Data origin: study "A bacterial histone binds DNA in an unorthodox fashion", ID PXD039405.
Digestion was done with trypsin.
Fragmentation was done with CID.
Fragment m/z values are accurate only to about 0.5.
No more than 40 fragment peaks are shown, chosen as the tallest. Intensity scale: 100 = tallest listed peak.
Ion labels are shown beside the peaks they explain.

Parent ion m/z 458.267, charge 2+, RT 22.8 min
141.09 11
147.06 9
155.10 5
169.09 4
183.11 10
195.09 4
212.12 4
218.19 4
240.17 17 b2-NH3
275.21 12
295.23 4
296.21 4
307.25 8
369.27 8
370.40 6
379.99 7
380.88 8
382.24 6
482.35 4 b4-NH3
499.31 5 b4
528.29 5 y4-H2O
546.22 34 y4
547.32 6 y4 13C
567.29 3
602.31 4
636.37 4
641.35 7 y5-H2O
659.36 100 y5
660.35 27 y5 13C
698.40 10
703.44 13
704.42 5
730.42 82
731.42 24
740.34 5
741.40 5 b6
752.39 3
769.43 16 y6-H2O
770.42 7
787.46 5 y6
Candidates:
* QKIEEIR (leaning)
* KQIEVNGK (doubtful)
Observed mass: 914.519 Da